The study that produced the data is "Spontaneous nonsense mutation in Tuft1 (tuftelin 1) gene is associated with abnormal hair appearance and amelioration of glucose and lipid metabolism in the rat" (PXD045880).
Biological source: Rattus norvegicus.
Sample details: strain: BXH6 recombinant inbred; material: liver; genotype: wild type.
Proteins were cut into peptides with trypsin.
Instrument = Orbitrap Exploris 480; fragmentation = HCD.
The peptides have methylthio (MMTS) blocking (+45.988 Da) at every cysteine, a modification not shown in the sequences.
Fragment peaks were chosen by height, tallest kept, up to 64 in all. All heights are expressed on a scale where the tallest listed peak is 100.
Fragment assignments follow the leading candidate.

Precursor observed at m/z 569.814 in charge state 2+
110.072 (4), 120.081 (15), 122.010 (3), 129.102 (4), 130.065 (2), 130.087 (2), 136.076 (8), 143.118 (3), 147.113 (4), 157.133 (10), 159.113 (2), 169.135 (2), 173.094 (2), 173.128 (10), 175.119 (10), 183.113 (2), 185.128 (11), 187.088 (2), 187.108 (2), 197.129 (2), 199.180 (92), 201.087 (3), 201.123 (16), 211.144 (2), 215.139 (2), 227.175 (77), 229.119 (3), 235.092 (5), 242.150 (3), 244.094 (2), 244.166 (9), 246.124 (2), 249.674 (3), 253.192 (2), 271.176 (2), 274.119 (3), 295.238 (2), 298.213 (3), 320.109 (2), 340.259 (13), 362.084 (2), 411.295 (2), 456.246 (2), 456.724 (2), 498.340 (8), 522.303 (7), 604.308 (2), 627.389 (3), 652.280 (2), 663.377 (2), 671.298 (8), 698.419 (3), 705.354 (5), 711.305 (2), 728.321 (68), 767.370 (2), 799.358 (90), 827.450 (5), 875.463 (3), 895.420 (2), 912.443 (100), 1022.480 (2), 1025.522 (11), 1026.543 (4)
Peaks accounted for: 175.119 = y1 +R, 522.303 = y4 +SFL, 671.298 = y5 +C, 728.321 = y6 +G, 799.358 = y7 +A, 912.443 = y8 +L, 456.724 = y8 2+, 1025.522 = y9 +L, 227.175 = b2 +LL, 340.259 = b3 +L, 411.295 = b4 +A, 271.176 = y2-NH3, 895.420 = y8-NH3, 199.180 = a2, 157.133 = internal LA-CO, 185.128 = internal LA, 242.150 = internal LAG, 298.213 = internal LLA, 120.081 = imm(F)
Candidate: LLLAGCSFLR, confident
Intensity explained: 78%
Bond coverage: 7 of 9
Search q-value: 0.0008
From protein: Transmembrane protein 176A (Tmem176a, Q4G068)
Location: 36-45
Protein's organism: Rattus norvegicus
Measured neutral mass: 1137.613 Da